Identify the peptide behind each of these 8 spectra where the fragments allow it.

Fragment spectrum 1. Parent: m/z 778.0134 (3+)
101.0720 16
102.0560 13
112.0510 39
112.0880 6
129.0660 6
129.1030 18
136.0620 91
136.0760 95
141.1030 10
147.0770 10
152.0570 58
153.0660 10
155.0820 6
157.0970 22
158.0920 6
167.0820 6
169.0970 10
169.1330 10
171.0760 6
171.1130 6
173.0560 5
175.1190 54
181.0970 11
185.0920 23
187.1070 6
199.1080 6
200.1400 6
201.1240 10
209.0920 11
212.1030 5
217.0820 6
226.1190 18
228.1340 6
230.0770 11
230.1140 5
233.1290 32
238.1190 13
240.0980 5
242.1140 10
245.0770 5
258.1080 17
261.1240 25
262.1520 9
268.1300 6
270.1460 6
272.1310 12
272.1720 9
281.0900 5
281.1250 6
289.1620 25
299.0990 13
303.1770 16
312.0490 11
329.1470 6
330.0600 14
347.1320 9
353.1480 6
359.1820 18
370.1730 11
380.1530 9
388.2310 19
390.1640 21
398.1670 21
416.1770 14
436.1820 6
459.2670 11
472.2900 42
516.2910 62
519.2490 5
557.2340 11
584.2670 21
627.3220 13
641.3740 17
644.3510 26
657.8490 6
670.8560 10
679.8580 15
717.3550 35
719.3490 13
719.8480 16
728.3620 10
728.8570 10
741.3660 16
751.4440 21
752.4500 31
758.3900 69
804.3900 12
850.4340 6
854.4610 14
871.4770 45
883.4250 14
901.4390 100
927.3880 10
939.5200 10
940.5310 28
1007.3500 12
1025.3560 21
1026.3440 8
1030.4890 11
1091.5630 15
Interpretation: SSTAS[Phospho]PASTQAGDGYLNQGAVNR (0.70) / SS[Phospho]TASPASTQAGDGYLNQGAVNR (0.05) / S[Phospho]STASPASTQAGDGYLNQGAVNR (0.05) / SST[Phospho]ASPASTQAGDGYLNQGAVNR (0.05)
The site of the modification is ambiguous.
From protein: Uncharacterized protein (NCU06462, Q7RYV7)
Location: 178-200
Peak annotations, taking the likeliest candidate: 175.1190 y(1), 289.1620 y(2), 388.2310 y(3), 459.2670 y(4), 516.2910 y(5), 644.3510 y(6), 758.3900 y(7), 871.4770 y(8), 1091.5630 y(10), 158.0920 y(1)-NH3, 627.3220 y(6)-NH3, 741.3660 y(7)-NH3, 1030.4890 y(21)-H3PO4++, 258.1080 b(3)-H2O, 329.1470 b(4)-H2O, 416.1770 b(5)-H3PO4, 584.2670 b(7)-H3PO4, 147.0770 a(2), 228.1340 internal-GAV, 230.0770 internal-GDG, 101.0720 imm. Q, 112.0880 imm. R-NH3, 136.0760 imm. Y

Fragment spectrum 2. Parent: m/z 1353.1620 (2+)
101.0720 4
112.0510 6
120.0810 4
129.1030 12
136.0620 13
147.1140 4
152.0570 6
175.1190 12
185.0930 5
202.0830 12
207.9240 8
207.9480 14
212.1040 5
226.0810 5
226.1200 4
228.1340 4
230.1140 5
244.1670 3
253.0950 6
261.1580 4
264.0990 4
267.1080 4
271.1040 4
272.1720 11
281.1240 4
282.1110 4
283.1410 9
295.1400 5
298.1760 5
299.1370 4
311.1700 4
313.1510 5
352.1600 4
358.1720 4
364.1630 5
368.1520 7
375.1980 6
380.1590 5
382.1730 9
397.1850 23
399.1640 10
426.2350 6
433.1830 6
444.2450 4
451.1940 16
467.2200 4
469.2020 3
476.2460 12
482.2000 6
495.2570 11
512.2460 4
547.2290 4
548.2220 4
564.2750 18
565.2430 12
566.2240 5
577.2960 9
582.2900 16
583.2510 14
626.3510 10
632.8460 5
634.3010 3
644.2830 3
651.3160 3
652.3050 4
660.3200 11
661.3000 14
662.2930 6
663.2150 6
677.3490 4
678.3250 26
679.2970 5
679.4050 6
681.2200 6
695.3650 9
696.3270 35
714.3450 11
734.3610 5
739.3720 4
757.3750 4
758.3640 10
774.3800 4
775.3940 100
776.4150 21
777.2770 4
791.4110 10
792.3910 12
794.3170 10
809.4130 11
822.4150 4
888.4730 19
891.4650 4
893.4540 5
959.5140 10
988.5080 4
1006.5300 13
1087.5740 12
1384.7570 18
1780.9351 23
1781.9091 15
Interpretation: NSS[Phospho]QTTLIPGQNPSLGAALPTTTNNK (0.35) / NSSQT[Phospho]TLIPGQNPSLGAALPTTTNNK (0.30) / NSSQTT[Phospho]LIPGQNPSLGAALPTTTNNK (0.30)
The site of the modification is ambiguous.
From protein: Autophagy-related protein 29 (NCU02024, Q7SF40)
Location: 171-196
Peak annotations, taking the likeliest candidate: 147.1140 y(1), 261.1580 y(2), 375.1980 y(3), 476.2460 y(4), 577.2960 y(5), 775.3940 y(7), 888.4730 y(8), 959.5140 y(9), 1087.5740 y(11), 1384.7570 y(14), 1780.9351 y(18), 202.0830 b(2), 129.1030 y(1)-H2O, 358.1720 y(3)-NH3, 660.3200 y(6)-H2O, 757.3750 y(7)-H2O, 758.3640 y(7)-NH3, 271.1040 b(3)-H3PO4, 399.1640 b(4)-H3PO4, 681.2200 b(6)-H2O, 714.3450 b(7)-H3PO4, 794.3170 b(7)-H2O, 281.1240 internal-NPS-H2O, 283.1410 internal-PGQ, 298.1760 internal-PSL, 299.1370 internal-NPS, 397.1850 internal-PGQN, 426.2350 internal-PSLGA, 444.2450 internal-QTTL, 101.0720 imm. Q

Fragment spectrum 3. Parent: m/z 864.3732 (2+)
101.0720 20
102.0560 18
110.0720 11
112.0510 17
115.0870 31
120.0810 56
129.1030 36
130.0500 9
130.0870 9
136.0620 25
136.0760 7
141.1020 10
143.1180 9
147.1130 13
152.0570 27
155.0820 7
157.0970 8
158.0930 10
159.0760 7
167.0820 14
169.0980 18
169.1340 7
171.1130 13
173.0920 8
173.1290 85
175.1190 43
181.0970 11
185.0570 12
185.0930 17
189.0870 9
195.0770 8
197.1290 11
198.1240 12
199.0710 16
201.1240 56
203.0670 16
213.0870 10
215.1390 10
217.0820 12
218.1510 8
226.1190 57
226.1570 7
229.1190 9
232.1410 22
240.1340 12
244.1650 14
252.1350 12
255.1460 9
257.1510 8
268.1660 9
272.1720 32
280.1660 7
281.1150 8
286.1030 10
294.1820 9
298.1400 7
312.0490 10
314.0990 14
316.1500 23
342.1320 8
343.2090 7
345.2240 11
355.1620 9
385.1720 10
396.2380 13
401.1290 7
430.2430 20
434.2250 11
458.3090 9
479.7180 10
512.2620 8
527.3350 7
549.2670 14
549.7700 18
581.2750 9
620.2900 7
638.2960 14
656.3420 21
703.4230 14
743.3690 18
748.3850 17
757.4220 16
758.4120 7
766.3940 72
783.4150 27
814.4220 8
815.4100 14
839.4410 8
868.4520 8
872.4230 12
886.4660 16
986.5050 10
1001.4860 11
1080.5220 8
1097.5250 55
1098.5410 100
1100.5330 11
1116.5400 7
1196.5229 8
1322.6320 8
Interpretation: SLDSEPDETES[Phospho]LLGR (0.90) / SLDSEPDET[Phospho]ESLLGR (0.10)
The site of the modification is ambiguous.
From protein: Calcium permease (NCU05360, Q1K8L3)
Location: 393-407
Peak annotations, taking the likeliest candidate: 175.1190 y(1), 232.1410 y(2), 345.2240 y(3), 458.3090 y(4), 1196.5229 y(10), 201.1240 b(2), 316.1500 b(3), 158.0930 y(1)-NH3, 527.3350 y(5)-H3PO4, 757.4220 y(7)-H3PO4, 886.4660 y(8)-H3PO4, 1001.4860 y(9)-H3PO4, 1098.5410 y(10)-H3PO4, 549.7700 y(10)-H3PO4++, 298.1400 b(3)-H2O, 385.1720 b(4)-H2O, 173.1290 a(2), 342.1320 internal-EPD, 102.0560 imm. E

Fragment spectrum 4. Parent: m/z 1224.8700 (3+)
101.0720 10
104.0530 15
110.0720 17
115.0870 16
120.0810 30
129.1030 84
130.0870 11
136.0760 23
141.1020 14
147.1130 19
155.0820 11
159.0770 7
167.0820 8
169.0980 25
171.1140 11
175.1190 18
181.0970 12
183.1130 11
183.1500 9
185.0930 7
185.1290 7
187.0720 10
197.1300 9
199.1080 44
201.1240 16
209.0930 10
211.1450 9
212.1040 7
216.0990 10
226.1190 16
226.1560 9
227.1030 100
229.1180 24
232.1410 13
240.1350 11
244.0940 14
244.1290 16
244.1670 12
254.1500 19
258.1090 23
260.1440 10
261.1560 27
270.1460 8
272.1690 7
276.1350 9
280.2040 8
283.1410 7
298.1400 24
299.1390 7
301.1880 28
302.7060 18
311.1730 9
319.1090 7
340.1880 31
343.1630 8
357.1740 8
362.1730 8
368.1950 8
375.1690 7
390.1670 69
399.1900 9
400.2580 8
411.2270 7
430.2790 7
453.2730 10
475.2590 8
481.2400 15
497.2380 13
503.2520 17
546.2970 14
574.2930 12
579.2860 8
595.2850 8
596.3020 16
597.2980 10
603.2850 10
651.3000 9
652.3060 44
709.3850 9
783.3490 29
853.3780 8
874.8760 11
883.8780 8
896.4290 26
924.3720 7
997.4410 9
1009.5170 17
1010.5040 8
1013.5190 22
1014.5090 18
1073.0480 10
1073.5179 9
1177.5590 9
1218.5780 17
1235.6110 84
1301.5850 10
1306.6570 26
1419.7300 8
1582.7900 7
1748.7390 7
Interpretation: LDMKDEDRTNTFC[Carbamidomethyl]GT[Phospho]PEYLAPELLMGNGYNK (0.55) / LDMKDEDRTNT[Phospho]FC[Carbamidomethyl]GTPEYLAPELLMGNGYNK (0.30) / LDMKDEDRT[Phospho]NTFC[Carbamidomethyl]GTPEYLAPELLMGNGYNK (0.15)
The site of the modification is ambiguous.
From protein: non-specific serine/threonine protein kinase (stk-50, Q7RVX6)
Location: 442-472
Peak annotations, taking the likeliest candidate: 147.1130 y(1), 261.1560 y(2), 481.2400 y(4), 595.2850 y(5), 652.3060 y(6), 783.3490 y(7), 896.4290 y(8), 1009.5170 y(9), 1235.6110 y(11), 1306.6570 y(12), 1419.7300 y(13), 1582.7900 y(14), 229.1180 b(2), 603.2850 b(5), 129.1030 y(1)-H2O, 130.0870 y(1)-NH3, 244.1290 y(2)-NH3, 1218.5780 y(11)-NH3, 1301.5850 b(11)-H2O, 651.3000 b(11)-H2O++, 883.8780 b(15)-H3PO4++, 201.1240 a(2), 298.1400 internal-APE, 340.1880 internal-PEL, 375.1690 internal-DMK, 390.1670 internal-PEY, 411.2270 internal-LAPE, 453.2730 internal-PELL, 503.2520 internal-PEYL, 104.0530 imm. M, 120.0810 imm. F, 136.0760 imm. Y

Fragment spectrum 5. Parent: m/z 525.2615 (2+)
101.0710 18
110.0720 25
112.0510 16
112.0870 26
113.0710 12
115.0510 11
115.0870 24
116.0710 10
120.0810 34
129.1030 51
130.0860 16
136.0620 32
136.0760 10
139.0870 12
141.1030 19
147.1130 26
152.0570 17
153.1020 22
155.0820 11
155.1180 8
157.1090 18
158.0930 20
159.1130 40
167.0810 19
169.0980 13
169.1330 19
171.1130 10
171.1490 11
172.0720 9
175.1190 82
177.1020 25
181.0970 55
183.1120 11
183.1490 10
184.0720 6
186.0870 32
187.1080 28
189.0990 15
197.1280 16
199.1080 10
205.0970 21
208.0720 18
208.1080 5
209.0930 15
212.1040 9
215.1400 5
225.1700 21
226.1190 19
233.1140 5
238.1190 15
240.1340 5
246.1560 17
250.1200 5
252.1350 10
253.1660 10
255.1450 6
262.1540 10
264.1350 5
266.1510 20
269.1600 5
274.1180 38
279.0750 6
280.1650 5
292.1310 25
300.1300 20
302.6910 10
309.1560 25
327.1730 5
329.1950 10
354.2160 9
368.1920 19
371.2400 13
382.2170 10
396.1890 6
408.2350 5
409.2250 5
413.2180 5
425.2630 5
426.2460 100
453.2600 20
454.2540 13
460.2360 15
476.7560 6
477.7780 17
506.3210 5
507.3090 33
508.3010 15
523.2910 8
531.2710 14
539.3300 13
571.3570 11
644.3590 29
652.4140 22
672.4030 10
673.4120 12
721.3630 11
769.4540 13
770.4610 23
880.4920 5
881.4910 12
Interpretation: GGGQIIPT[Phospho]AR (0.99)
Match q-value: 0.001
From protein: Elongation factor 2 (cot-3, Q96X45)
Location: 702-711
Peak annotations: 175.1190 y(1), 246.1560 y(2), 115.0510 b(2), 172.0720 b(3), 300.1300 b(4), 413.2180 b(5), 157.1090 y(1)-H2O, 158.0930 y(1)-NH3, 329.1950 y(3)-H3PO4, 426.2460 y(4)-H3PO4, 539.3300 y(5)-H3PO4, 652.4140 y(6)-H3PO4, 396.1890 b(5)-NH3, 101.0710 imm. Q, 112.0870 imm. R-NH3

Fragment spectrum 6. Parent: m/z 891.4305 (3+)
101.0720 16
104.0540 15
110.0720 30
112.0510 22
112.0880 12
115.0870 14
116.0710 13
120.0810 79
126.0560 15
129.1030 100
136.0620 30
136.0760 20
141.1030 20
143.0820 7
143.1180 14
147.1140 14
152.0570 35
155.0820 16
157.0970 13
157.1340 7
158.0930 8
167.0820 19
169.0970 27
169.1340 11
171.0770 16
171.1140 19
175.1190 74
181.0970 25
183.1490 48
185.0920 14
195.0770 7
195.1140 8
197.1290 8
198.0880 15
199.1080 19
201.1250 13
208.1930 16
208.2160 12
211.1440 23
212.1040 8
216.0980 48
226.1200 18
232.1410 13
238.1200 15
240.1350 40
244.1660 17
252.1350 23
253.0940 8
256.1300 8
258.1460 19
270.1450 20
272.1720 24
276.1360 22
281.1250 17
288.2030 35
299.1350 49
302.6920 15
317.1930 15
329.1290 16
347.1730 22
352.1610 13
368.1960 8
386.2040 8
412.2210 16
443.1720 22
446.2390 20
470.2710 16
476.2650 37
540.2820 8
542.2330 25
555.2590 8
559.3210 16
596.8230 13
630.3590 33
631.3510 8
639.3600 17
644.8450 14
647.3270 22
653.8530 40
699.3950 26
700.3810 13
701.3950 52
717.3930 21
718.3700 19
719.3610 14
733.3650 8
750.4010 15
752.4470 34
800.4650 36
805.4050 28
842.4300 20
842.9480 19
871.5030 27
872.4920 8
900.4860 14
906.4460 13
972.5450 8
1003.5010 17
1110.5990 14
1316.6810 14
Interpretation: EKQFAIPAC[Carbamidomethyl]NVTS[Phospho]SSTAVAALEAAR (0.25) / EKQFAIPAC[Carbamidomethyl]NVTSS[Phospho]STAVAALEAAR (0.25) / EKQFAIPAC[Carbamidomethyl]NVT[Phospho]SSSTAVAALEAAR (0.25) / EKQFAIPAC[Carbamidomethyl]NVTSSS[Phospho]TAVAALEAAR (0.20)
The site of the modification is ambiguous.
From protein: Fructose-bisphosphate aldolase (fba, P53444)
Location: 28-52
Peak annotations, taking the likeliest candidate: 175.1190 y(1), 317.1930 y(3), 446.2390 y(4), 559.3210 y(5), 630.3590 y(6), 701.3950 y(7), 800.4650 y(8), 871.5030 y(9), 972.5450 y(10), 258.1460 b(2), 386.2040 b(3), 717.3930 b(6), 158.0930 y(1)-NH3, 1316.6810 y(14)-H3PO4, 240.1350 b(2)-H2O, 368.1960 b(3)-H2O, 185.0920 b(3)-NH3++, 329.1290 internal-PAC[Carbamidomethyl], 347.1730 internal-QFA, 443.1720 internal-PAC[Carbamidomethyl]N, 101.0720 imm. Q, 112.0880 imm. R-NH3, 120.0810 imm. F

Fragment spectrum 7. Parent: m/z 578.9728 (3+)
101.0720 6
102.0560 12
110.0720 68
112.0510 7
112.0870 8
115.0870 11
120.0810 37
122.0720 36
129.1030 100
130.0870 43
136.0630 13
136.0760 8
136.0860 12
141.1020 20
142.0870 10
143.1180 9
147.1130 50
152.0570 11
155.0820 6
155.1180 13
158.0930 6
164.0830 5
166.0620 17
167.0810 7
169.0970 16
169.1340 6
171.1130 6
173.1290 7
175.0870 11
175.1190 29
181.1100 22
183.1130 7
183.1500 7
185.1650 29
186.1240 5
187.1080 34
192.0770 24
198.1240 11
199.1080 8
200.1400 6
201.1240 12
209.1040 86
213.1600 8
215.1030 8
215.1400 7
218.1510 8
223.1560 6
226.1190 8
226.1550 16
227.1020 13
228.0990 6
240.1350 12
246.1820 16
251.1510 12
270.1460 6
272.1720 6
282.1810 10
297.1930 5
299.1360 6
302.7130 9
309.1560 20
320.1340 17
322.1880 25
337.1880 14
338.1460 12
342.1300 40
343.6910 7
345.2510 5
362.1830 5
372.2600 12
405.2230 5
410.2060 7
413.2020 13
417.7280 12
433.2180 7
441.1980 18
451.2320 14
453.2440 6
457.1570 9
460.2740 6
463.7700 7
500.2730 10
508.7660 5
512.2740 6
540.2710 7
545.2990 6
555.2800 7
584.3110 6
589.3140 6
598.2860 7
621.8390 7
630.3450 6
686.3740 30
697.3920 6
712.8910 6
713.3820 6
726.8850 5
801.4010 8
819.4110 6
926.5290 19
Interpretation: VLS[Phospho]ISGTAPAKEEPKK (0.85)
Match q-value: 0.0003
From protein: Elongation factor 1-alpha (NCU04790, V5IKU8)
Location: 201-216
Peak annotations: 147.1130 y(1), 372.2600 y(3), 630.3450 y(5), 926.5290 y(8), 463.7700 y(8)++, 621.8390 y(12)++, 213.1600 b(2), 129.1030 y(1)-H2O, 130.0870 y(1)-NH3, 712.8910 y(14)-H3PO4++, 282.1810 b(3)-H3PO4, 185.1650 a(2), 102.0560 imm. E

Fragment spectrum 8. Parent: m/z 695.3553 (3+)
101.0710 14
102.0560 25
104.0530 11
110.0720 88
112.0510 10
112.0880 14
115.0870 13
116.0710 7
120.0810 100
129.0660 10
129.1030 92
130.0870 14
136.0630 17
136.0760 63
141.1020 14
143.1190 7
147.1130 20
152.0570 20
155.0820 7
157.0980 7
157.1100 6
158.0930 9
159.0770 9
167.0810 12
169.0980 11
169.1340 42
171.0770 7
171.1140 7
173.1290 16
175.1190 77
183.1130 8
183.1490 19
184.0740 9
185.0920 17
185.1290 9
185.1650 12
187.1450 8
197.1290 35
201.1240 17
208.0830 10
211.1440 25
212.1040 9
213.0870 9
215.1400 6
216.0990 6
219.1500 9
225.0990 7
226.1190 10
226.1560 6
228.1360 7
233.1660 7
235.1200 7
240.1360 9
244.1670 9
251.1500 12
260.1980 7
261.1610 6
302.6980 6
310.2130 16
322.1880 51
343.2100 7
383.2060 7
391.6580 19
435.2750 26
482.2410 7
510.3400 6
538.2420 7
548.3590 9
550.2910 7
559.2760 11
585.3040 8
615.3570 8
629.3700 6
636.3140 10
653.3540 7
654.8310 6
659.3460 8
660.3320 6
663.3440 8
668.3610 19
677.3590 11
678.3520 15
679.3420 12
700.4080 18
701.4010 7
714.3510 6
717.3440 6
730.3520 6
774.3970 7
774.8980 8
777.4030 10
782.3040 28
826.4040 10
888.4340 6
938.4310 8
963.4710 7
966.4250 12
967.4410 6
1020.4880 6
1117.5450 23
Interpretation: IPVIASSGAGNPGHFEEVFR (0.99)
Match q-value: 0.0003
From protein: Imidazole glycerol phosphate synthase hisHF (his-6, Q1K5X9)
Location: 493-512
Peak annotations: 175.1190 y(1), 322.1880 y(2), 679.3420 y(5), 826.4040 y(6), 963.4710 y(7), 482.2410 y(7)++, 1020.4880 y(8), 1117.5450 y(9), 559.2760 y(9)++, 211.1440 b(2), 310.2130 b(3), 157.1100 y(1)-H2O, 158.0930 y(1)-NH3, 183.1490 a(2), 216.0990 internal-SGA, 102.0560 imm. E, 110.0720 imm. H, 112.0880 imm. R-NH3, 120.0810 imm. F

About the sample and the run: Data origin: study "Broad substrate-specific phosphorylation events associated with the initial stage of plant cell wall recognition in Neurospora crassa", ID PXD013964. The sample is from Neurospora crassa. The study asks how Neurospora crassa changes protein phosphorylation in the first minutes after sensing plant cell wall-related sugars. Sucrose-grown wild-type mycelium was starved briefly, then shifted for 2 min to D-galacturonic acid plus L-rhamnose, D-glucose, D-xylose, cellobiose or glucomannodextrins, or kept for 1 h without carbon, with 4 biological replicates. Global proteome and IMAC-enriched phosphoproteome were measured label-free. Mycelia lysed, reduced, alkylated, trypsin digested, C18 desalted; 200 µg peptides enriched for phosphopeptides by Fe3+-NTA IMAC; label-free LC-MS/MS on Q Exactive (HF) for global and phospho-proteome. The protein sample was treated with trypsin for digestion.